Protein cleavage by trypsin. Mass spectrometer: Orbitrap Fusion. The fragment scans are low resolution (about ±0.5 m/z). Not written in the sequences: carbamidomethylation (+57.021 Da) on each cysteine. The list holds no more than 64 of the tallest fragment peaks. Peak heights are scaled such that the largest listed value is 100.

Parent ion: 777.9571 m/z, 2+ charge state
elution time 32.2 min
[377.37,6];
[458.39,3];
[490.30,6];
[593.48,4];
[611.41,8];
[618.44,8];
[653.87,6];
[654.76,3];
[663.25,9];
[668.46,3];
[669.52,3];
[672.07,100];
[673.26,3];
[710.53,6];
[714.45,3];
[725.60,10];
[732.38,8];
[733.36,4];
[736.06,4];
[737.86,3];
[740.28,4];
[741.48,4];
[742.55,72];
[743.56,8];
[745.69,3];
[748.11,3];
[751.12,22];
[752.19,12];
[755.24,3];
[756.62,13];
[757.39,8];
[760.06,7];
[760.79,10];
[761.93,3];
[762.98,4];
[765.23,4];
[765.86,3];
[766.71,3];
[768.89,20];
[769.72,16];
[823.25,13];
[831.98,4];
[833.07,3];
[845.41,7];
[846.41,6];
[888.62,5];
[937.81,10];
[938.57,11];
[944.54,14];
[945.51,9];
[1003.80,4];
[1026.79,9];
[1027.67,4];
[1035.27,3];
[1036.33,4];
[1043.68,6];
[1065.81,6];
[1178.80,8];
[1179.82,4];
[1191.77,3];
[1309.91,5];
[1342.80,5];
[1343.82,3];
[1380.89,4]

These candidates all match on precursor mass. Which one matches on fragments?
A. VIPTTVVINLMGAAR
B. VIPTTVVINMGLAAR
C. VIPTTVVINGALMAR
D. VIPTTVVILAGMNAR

It is C, VIPTTVVINGALMAR. Match counts for b and y ions: 13 for A, 13 for B, 17 for C and 11 for D.

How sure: 99%
Interpreted peaks: y3 377.37; y4 490.30; b6-18 593.48; b6 611.41; y6 618.44; y13^2 672.07; b7 710.53; y7 732.38; y7 M+1 733.36; precursor-18^2 768.89; y8 845.41; b9 937.81; y9 944.54; y9 M+1 945.51; y10 1043.68; b11 1065.81; b12 1178.80; b12 M+1 1179.82; b13 1309.91; y13 1342.80; y13 M+1 1343.82; b14 1380.89